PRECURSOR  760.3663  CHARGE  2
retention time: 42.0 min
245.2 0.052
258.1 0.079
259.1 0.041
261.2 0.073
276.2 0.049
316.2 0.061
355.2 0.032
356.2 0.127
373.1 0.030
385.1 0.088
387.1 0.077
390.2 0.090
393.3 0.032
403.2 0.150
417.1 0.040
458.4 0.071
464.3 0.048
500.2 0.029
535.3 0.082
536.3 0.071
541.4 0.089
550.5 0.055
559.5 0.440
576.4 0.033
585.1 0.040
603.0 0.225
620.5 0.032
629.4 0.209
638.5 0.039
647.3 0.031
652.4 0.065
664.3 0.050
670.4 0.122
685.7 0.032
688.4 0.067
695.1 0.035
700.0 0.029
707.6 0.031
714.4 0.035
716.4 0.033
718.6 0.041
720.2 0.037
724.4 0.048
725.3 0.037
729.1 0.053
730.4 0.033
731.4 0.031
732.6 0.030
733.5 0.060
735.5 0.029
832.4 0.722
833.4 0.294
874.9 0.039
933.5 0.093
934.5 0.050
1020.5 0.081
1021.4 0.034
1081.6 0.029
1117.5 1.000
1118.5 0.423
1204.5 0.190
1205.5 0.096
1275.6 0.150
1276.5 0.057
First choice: MLASPSTPAEAASMR (0.99)
Mods: none
Chemical formula: C62H106N18O22S2
Calculated monoisotopic mass: 1518.7170 Da
Share of listed intensity explained: 74%
Backbone bonds with an ion: 11 of 14
Protein match: Putative dynein heavy chain (TCDM_03950, V5BRY4)
Position in protein: 270-284
Organism: Trypanosoma cruzi
Precursor neutral mass: 1518.718 Da
Stretches of unproven order: M1-L2, S13-R15
Fragment assignments:
245.2: b2
316.2: b3
385.1: b4-H2O
393.3: y3
403.2: b4
464.3: y4
500.2: b5
535.3: y5
559.5: y11²⁺
603.0: y12²⁺
629.4: y13-H2O²⁺
638.5: y13²⁺
647.3: y6-NH3
664.3: y6
670.4: b7-H2O
688.4: b7
735.5: y7
832.4: y8
833.4: y8 M+1
933.5: y9
934.5: y9 M+1
1020.5: y10
1021.4: y10 M+1
1117.5: y11
1118.5: y11 M+1
1204.5: y12
1205.5: y12 M+1
1275.6: y13
1276.5: y13 M+1

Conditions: The sample derives from Trypanosoma cruzi Dm28c. Sample details: strain: Dm28c; treatment: pull-down bait TcSub2. The sample was digested using trypsin. What were the spectra measured on? LTQ Orbitrap XL ETD. The fragment scans are low resolution (about ±0.5 m/z).